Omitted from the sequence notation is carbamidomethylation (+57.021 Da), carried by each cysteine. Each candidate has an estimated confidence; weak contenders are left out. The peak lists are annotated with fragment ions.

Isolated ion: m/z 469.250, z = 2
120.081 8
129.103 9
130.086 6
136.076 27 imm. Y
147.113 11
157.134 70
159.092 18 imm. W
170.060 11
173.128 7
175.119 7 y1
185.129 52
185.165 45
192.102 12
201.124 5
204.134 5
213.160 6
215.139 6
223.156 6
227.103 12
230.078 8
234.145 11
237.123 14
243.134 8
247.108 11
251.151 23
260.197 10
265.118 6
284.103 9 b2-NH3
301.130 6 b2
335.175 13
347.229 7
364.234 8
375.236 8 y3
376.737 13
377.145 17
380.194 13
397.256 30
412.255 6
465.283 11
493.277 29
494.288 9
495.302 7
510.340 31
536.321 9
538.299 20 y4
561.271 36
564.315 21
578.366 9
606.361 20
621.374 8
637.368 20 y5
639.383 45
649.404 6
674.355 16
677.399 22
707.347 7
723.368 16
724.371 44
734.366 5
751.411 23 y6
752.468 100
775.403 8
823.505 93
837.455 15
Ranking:
#1 WNVYVTR (strong)
Modified residues: none
Molecular formula: C44H64N12O11
Matched intensity: 12%
Cleavages seen: 5 of 6
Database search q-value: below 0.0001
Precursor neutral mass: 936.485 Da
Probable co-eluting peptide: IALELHLK (2+), giving 147.113 (y1) | 185.129 (b2) | 260.197 (y2) | 397.256 (y3) | 510.340 (y4) | 639.383 (y5) | 677.399 (b6) | 752.468 (y6) | 823.505 (y7)

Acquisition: This sample is of Moorella thermoacetica ATCC 39073 origin. Conditions of this sample: strain: ATCC 39073. The peptides result from digestion with trypsin. Acquired on Orbitrap Fusion Lumos with HCD.